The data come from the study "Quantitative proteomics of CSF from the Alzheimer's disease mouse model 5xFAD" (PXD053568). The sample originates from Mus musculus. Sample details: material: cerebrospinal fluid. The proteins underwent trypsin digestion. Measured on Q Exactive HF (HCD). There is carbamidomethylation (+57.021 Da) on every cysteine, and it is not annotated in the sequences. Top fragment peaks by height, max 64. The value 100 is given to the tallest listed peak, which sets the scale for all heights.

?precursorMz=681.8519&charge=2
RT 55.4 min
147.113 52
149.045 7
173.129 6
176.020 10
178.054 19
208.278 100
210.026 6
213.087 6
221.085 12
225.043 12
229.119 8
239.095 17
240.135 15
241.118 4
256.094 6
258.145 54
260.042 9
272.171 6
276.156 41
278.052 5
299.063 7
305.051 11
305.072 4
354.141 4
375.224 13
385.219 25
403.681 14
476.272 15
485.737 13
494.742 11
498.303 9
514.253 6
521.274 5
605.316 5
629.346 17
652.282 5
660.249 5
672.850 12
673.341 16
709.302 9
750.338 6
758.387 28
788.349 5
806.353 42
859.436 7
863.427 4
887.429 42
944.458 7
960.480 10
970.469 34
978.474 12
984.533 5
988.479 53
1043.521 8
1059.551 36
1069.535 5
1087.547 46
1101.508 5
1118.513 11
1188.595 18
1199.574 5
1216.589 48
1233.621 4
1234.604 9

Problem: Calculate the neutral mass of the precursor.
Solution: 1361.689 Da, which is the difference m/z − 1.00728 multiplied by 2.

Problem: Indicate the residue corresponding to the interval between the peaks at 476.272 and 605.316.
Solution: The two peaks differ by 129.044; this matches glutamate (E), residue mass 129.043.

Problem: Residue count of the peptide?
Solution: Number of residues: 11.

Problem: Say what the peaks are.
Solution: 258.145 (y2-18) | 988.479 (b8) | 147.113 (y1) | 1216.589 (b10) | 1087.547 (b9) | 887.429 (b7) | 276.156 (y2) | 1059.551 (a9) | 970.469 (b8-18) | 758.387 (b6) | 385.219 (b3) | 1188.595 (a10) | 629.346 (b5) | 673.341 (p-17^2+) | 476.272 (y4) | 485.737 (b8-18^2+) | 375.224 (y3) | 978.474 (y8) | 672.850 (p-18^2+) | 494.742 (b8^2+) | 960.480 (y8-18) | 498.303 (b4) | 229.119 (internal LD) | 859.436 (a7) | 1069.535 (b9-18) | 605.316 (y5)

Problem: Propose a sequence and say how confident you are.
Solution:
- RLDIMEETVEK (prob. 99%)